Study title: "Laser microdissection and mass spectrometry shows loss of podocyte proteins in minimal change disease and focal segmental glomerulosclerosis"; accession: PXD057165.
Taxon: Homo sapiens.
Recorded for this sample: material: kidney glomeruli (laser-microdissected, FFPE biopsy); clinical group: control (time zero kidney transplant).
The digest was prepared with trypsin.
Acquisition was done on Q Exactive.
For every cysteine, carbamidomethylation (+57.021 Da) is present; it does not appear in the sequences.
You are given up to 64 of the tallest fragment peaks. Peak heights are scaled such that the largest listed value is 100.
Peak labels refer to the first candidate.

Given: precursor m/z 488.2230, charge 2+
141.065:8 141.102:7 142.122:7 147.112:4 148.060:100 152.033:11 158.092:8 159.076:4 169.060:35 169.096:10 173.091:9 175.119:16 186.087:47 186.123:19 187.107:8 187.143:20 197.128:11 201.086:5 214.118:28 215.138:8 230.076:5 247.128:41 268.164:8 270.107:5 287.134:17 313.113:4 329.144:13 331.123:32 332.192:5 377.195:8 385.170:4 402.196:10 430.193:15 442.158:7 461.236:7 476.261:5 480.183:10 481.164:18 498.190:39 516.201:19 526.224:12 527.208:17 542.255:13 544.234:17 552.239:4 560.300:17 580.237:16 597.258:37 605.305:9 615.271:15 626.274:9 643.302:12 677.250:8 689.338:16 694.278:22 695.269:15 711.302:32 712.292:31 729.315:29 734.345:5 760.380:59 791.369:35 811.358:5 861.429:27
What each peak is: 148.06 = y1, 247.13 = y2, 186.09 = b2, 287.13 = b3, 516.20 = b6, 615.27 = b7, 729.32 = b8, 169.06 = b2-NH3, 270.11 = b3-NH3, 498.19 = b6-H2O, 597.26 = b7-H2O, 711.30 = b8-H2O, 712.29 = b8-NH3, 811.36 = b9-NH3, 158.09 = a2, 141.07 = int. TG-H2O, 159.08 = int. TG, 186.12 = int. VN-CO, 214.12 = int. VN, 230.08 = int. GGD, 329.14 = int. DVN, 331.12 = int. TGGD
Top candidate: GQTGGDVNVE [0.99]
Elemental formula: C38H62N12O18
Precursor mass error: +1.0 ppm
Explained intensity: 52%
Bonds covered: 6 of 9
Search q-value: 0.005
Source protein: Keratin, type I cytoskeletal 16 (KRT16, P08779)
Termini: one end was not made by the enzyme
Residues the ladder does not order: G1-Q2, G4-D6